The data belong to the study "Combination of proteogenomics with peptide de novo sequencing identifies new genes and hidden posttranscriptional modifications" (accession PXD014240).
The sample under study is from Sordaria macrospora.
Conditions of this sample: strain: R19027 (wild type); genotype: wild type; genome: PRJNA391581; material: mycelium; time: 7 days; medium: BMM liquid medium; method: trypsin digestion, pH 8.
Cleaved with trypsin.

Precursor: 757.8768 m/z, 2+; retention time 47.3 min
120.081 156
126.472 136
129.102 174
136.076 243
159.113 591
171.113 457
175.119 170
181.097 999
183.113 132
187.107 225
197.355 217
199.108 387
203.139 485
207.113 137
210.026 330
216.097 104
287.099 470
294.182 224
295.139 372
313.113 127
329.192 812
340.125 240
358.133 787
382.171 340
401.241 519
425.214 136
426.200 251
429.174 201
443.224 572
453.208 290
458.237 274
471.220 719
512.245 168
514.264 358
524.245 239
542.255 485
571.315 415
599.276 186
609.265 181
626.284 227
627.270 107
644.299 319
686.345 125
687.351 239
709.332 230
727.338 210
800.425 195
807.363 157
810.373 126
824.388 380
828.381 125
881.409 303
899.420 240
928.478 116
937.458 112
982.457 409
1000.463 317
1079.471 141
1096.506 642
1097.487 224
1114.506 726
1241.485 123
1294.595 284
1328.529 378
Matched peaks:
- 171.113: PT-CO internal
- 181.097: PT-H2O internal
- 199.108: PT internal
- 203.139: y2+
- 216.097: TN internal
- 287.099: b4+
- 340.125: b5-H2O+
- 358.133: b5+
- 401.241: y4+
- 443.224: a6+
- 453.208: b6-H2O+
- 471.220: b6+
- 514.264: a7+
- 524.245: b7-H2O+
- 542.255: b7+
- 599.276: b8+
- 709.332: b10-H2O+
- 727.338: b10+
- 810.373: b11-H2O+
- 828.381: b11+
- 881.409: b12-H2O+
- 899.420: b12+
- 982.457: b13-H2O+
- 1000.463: b13+
- 1096.506: b14-H2O+
- 1097.487: b14-NH3+
- 1114.506: b14+
- 1294.595: b16-H2O+
Sequence: GGGDAIAGGATATNPTIA, confident
Modifications: none
Formula: C62H103N19O25
Precursor error: +1.2 ppm
Matched intensity: 56%
Bond coverage: 11 of 17
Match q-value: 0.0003
From protein: Kinesin-like protein (SMACR_04781, A0A8S9A8R2)
Residues: 890-907
Stretches of unproven order: G1-D4, G9-A10, P15-T16, I17-A18